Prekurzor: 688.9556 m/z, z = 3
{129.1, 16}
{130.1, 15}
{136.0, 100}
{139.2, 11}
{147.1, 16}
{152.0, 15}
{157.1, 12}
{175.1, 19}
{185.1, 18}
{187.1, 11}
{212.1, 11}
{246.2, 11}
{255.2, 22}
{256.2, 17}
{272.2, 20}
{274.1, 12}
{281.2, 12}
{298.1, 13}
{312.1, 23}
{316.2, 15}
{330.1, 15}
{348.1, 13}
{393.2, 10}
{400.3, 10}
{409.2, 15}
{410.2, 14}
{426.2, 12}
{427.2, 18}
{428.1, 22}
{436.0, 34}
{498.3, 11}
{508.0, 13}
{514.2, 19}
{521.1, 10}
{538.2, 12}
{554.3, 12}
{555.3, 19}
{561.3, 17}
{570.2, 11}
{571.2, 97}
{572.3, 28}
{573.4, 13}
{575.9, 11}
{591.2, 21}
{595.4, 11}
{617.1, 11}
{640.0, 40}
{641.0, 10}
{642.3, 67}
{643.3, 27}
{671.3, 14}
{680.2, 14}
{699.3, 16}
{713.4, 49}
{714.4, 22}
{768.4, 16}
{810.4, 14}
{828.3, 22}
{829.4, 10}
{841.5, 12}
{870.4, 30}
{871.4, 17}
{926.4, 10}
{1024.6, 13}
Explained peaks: 175.1 (y1 +R), 272.2 (y2 +P), 400.3 (y3 +Q), 642.3 (y7), 713.4 (y8 +A), 841.5 (y9 +Q), 570.2 (y13++), 274.1 (b2 +SW), 926.4 (b9), 157.1 (y1-H2O), 255.2 (y2-NH3), 828.3 (b9-H3PO4), 246.2 (a2), 514.2 (y5 or b6-H3PO4), 571.2 (y6 or b7-H3PO4), 643.3 (y7 isotope), 714.4 (y8 isotope), 829.4 (b9-H3PO4 isotope)
Top hit: SWGS[+79.9663]GGGQEPGGSQAAGGGQPR 80%; else S[+79.9663]WGSGGGQEPGGSQAAGGGQPR 10%; else SWGSGGGQEPGGS[+79.9663]QAAGGGQPR 5%
Protein match: RELT-like protein 2 (Rell2, Q8BRJ3)
Protein positions: 192-213
Species: Mus musculus

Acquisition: The origin of the sample is Mus musculus. Instrument of acquisition: Orbitrap Fusion Lumos. Fragments were measured at unit resolution, so match them within 0.5 m/z.